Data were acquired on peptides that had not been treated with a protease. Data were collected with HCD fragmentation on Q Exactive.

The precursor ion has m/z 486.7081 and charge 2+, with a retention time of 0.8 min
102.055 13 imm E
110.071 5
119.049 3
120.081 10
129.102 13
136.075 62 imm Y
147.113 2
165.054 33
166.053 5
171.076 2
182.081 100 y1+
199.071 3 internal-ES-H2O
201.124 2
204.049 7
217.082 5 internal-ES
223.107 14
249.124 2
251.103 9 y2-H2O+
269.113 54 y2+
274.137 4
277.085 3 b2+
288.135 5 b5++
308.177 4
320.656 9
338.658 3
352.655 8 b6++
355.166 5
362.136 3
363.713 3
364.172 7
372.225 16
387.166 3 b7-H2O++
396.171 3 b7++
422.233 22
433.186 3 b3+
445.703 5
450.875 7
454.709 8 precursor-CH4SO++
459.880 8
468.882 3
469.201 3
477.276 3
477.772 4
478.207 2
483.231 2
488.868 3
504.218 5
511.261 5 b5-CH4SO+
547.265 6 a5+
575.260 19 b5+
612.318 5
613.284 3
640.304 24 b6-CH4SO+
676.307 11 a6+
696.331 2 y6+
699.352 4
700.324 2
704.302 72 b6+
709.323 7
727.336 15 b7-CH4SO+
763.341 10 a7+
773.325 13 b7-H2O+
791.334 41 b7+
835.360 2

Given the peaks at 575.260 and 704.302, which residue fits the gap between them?
The distance between the peaks is 129.042, which fits the residue mass of glutamate (E), 129.043.

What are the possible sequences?
M(+15.99)ERAAESY - confident

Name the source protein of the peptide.
General transcription factor 3C polypeptide 3 (GTF3C3, Q9Y5Q9), residues 472 to 479.

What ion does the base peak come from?
m/z 182.081 is assigned as y1+, that is, the last residue (Y), charge 1+.

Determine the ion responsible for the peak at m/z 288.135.
m/z 288.135: b5++, the first 5 residues (MERAA), charge 2+.

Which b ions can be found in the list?
b2, b3, b5, b6 and b7.